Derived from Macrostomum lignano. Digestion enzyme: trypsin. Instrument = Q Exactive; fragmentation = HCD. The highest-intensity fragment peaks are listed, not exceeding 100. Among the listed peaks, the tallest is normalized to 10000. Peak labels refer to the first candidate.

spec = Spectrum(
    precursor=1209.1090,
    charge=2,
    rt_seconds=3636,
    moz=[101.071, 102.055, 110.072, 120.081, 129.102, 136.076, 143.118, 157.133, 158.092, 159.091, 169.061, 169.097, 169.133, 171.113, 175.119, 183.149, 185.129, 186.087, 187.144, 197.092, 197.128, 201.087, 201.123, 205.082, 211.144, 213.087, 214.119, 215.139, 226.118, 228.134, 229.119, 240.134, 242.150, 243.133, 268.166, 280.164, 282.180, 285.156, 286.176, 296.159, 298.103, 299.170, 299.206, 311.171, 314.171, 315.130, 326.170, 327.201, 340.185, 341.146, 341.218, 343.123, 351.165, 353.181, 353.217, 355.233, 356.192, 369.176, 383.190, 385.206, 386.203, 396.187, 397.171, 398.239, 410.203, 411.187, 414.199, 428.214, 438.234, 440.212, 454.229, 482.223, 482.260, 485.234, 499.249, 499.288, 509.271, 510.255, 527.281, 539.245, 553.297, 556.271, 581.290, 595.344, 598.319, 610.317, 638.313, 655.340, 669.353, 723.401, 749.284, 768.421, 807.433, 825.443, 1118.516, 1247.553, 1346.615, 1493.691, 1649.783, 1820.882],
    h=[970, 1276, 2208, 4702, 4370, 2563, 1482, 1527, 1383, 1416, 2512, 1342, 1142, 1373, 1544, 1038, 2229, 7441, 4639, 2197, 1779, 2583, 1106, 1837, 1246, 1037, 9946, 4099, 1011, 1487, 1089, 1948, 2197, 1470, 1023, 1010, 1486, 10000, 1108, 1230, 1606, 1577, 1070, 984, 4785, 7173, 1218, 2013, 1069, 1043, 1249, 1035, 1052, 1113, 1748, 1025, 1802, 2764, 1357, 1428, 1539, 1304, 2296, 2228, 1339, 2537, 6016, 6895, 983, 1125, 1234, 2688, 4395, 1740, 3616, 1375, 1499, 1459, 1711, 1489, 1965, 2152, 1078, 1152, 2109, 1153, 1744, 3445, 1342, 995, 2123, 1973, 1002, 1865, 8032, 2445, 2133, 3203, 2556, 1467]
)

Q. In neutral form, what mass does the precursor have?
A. A neutral mass of 2416.203 Da follows from (m/z − 1.00728) × 2.

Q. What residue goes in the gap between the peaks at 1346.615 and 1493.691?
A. Gap of 147.076 observed, consistent with residue mass 147.068 for phenylalanine (F).

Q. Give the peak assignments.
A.
205.082	y2 +AD
1118.516	y10
1247.553	y11 +E
1346.615	y12 +V
1493.691	y13 +F
1649.783	y15 +GV
214.119	b2 +VN
285.156	b3 +A
414.199	b4 +E
527.281	b5 +L
598.319	b6 +A
655.340	b7 +G
768.421	b8 +L
825.443	b9 +G
197.092	b2-NH3
396.187	b4-H2O
397.171	b4-NH3
509.271	b5-H2O
510.255	b5-NH3
581.290	b6-NH3
638.313	b7-NH3
807.433	b9-H2O
386.203	a4
499.288	a5
228.134	GLG internal
242.150	LAG internal
268.166	TLA-H2O internal
286.176	TLA internal
296.159	AEL-H2O internal
299.170	AGLG internal
314.171	AEL internal
315.130	NAE internal
326.170	VEP internal
327.201	GLGV internal
355.233	LAGL internal
385.206	AELA internal
428.214	NAEL internal
102.055	Imm-E
120.081	Imm-F

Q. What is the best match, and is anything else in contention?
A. VNAELAGLGVFVEPMRDAETLAD [near certain]

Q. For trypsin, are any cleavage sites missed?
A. Count: 1. Location: after R16.

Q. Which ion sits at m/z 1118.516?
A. mz=1118.516; ion=y10; description=the last 10 residues (PMRDAETLAD), charge 1+